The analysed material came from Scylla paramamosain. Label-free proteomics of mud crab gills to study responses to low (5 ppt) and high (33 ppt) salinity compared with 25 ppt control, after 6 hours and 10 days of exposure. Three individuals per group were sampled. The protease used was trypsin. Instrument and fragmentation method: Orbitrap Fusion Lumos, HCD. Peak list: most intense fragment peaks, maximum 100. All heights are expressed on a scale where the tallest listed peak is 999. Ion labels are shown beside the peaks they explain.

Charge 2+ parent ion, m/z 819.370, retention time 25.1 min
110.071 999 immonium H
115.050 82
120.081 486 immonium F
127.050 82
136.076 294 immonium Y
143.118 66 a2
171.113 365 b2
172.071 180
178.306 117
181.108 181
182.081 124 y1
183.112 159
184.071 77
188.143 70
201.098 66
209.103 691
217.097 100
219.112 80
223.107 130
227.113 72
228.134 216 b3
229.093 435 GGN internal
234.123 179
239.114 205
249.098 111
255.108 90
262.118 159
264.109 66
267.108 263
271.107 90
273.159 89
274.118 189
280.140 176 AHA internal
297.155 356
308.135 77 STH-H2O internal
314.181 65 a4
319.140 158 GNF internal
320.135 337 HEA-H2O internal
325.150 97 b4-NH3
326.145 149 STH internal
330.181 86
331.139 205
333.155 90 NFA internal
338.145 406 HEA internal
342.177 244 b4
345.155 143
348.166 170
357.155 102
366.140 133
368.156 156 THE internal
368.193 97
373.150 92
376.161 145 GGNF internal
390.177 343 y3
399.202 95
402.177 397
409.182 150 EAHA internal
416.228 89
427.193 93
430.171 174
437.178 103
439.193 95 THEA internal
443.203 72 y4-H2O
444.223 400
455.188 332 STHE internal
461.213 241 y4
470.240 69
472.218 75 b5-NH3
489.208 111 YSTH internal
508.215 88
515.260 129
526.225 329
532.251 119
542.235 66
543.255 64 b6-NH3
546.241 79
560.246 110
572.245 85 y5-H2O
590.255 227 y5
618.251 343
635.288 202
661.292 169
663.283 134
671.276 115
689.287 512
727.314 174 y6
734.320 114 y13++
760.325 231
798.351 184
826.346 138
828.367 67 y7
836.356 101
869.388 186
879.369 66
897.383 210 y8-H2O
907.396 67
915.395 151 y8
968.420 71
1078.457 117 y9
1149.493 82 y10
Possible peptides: {"LGGNFAYSTHEAHAY": "98%"}
Modified residues: none
Chemical formula: C74H100N20O23
Calculated mass: 1636.7270 Da
Protein: Cuticular protein (O3P69_002010, A0AAW0V4G5)
Protein positions: 183-197
Measured neutral mass: 1636.725 Da
Cleavage: one end was not made by the enzyme
Residues the ladder does not order: L1-G2, H13-A14